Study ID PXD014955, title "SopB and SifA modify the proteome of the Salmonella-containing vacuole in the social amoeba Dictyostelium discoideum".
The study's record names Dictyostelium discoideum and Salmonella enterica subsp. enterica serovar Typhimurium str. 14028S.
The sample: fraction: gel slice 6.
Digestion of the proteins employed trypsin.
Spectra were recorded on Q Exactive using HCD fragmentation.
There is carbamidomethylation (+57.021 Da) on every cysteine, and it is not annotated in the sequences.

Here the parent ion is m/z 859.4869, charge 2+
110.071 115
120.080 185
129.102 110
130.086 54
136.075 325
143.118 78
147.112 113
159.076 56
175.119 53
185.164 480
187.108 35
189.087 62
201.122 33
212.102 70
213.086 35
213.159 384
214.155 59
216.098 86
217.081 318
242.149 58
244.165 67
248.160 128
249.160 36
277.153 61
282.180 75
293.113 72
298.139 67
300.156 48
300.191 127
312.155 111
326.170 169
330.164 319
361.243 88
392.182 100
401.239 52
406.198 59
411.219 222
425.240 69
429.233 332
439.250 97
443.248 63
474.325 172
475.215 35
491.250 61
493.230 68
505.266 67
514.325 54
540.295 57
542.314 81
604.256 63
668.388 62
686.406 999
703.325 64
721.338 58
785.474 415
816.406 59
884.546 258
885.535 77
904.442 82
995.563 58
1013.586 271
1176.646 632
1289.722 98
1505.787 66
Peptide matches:
  LVSQ[+0.9840]IYEVVPDILTK 99%
Mods: deamidation on Q4
Calculated monoisotopic mass: 1716.9550 Da
Intensity explained: 82%
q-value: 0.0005
From protein: Citrate synthase, mitochondrial (cs, Q553V1)
Organism: Dictyostelium discoideum
Neutral mass: 1716.959 Da
Order not fixed by the main ion series: L1-V2, P10-D11
Identified fragments: y(1) at 147.112 | y(2) at 248.160 | y(3) at 361.243 | y(4) at 474.325 | y(6) at 686.406 | y(7) at 785.474 | y(8) at 884.546 | y(9) at 1013.586 | y(10) at 1176.646 | y(11) at 1289.722 | b(2) at 213.159 | b(3) at 300.191 | b(4) at 429.233 | b(5) at 542.314 | y(1)-H2O at 129.102 | y(1)-NH3 at 130.086 | b(3)-H2O at 282.180 | b(4)-H2O at 411.219 | b(7)-H2O at 816.406 | a(2) at 185.164 | a(4) at 401.239 | a(5) at 514.325 | internal VS at 187.108 | internal SQ[+0.9840]-CO at 189.087 | internal PD at 213.086 | internal SQ[+0.9840] at 217.081 | internal IY-CO at 249.160 | internal IY at 277.153 | internal YE at 293.113 | internal VPD at 312.155 | internal PDI at 326.170 | internal SQ[+0.9840]I at 330.164 | internal YEV at 392.182 | internal Q[+0.9840]IY at 406.198 | internal EVVP at 425.240 | internal PDIL at 439.250 | internal DILT at 443.248 | internal YEVV at 491.250 | internal SQ[+0.9840]IY at 493.230 | internal IYEV at 505.266 | imm Y at 136.075